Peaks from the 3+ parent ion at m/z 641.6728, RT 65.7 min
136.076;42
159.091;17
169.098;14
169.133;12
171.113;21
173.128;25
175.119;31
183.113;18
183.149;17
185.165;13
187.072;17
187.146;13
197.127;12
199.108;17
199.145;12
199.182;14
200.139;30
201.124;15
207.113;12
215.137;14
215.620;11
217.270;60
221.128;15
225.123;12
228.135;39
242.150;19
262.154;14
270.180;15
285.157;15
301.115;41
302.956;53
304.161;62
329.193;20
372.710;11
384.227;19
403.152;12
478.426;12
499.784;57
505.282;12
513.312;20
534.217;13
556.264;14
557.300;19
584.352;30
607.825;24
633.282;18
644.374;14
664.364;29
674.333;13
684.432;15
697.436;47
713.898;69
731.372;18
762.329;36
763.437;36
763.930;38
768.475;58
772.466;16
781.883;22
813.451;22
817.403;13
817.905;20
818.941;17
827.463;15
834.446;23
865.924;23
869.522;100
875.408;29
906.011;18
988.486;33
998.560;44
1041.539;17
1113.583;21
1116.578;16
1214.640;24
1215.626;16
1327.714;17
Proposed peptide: none found
Precursor neutral mass: 1921.997 Da

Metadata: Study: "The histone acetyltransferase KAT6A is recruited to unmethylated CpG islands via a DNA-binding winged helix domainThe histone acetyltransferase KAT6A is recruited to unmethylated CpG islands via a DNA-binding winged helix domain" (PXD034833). The origin of the sample is Homo sapiens. Affinity purification–mass spectrometry to identify interaction partners of the histone acetyltransferase KAT6A. FLAG-HA-tagged wild-type KAT6A, a winged helix WH1 KQ-AA DNA-binding mutant and a FLAG-HA-GFP control were stably expressed in HEK293 cells and immunoprecipitated, in biological triplicates. Sample details: strain: HEK293; material: cells; extract: FLAG immunoprecipitation. Protein digestion was performed with trypsin. Tandem mass spectra were obtained on Q Exactive HF by means of HCD fragmentation.